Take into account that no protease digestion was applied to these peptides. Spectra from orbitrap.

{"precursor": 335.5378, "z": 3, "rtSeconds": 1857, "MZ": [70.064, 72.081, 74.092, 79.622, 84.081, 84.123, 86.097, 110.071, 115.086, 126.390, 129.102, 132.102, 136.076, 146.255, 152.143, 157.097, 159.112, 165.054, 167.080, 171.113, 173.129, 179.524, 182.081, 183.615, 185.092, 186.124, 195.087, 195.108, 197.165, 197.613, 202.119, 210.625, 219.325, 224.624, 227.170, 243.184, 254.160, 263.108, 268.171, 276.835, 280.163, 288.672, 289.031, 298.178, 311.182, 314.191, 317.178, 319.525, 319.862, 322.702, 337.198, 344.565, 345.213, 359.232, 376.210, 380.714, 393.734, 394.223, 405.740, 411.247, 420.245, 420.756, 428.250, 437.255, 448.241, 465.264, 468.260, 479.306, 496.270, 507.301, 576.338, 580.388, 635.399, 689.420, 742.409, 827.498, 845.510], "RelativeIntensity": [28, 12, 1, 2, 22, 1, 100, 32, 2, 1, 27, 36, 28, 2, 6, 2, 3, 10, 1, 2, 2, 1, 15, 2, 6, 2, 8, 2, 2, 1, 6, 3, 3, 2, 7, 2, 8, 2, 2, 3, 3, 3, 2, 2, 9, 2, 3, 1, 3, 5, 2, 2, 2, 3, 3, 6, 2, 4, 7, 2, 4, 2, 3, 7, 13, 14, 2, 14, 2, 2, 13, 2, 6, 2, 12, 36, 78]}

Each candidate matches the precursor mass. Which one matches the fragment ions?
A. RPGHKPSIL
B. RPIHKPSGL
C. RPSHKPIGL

A
Counting the matched b and y ions gives 10 for A, 3 for B and 3 for C.

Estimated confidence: confident, 99%
Assignments: y1 = 132.102, b2 = 254.160, b3 = 311.182, b4 = 448.241, b4^2 = 224.624, b5 = 576.338, b5^2 = 288.672, b6^2 = 337.198, b7^2 = 380.714, b8^2 = 437.255, b7-18 = 742.409, b8-18^2 = 428.250, a4 = 420.245, int. PS-28 = 157.097, int. PS-18 = 167.080, int. PS = 185.092, int. GH = 195.087, int. PSI-18 = 280.163, int. PSI = 298.178, imm(P) = 70.064, imm(K-17) = 84.081, imm(L/I) = 86.097, imm(H) = 110.071